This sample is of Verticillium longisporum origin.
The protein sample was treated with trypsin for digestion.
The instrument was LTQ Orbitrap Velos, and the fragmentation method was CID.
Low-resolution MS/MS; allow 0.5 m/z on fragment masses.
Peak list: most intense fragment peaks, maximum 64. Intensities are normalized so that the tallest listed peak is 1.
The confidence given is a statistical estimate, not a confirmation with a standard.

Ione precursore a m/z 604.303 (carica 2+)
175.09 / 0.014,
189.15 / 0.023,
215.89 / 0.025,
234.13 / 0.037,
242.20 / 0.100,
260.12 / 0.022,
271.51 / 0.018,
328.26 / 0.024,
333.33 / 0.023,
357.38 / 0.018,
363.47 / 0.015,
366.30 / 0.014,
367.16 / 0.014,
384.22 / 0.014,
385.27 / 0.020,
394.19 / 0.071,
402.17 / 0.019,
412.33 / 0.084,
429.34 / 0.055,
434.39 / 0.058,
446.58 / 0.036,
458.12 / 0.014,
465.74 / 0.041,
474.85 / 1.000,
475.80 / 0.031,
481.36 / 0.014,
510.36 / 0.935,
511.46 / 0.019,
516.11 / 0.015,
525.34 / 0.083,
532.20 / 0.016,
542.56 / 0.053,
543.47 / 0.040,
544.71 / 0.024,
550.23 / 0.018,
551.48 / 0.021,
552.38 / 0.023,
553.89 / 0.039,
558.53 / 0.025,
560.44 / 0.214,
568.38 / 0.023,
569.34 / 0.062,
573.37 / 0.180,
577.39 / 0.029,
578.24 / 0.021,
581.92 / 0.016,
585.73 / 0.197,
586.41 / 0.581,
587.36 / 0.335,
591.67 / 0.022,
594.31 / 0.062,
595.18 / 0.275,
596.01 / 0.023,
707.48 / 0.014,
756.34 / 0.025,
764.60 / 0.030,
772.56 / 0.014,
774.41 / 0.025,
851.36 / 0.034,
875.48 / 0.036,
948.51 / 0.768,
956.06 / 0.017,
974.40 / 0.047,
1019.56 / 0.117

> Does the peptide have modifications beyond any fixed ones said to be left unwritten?
Yes, the peptide has carbamidomethylation on C7.

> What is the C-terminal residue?
Lysine (K)

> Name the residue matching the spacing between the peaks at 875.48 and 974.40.
Gap: 98.92 | Match: valine (V) | Residue mass: 99.07

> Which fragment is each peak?
b2 = 189.15, y2 = 234.13, b3-H2O = 242.20, b3 = 260.12, y3 = 333.33, y4 = 434.39, y9²⁺ = 474.85, y10²⁺ = 510.36, y11²⁺ = 553.89, p-H2O²⁺ = 595.18, b8-H2O = 756.34, b8 = 774.41, y8 = 851.36, b9 = 875.48, y9 = 948.51, b10 = 974.40, y10 = 1019.56

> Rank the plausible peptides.
TSAPSGC[+57.0215]ITVSK, probability 0.98

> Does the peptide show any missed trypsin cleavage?
None were missed.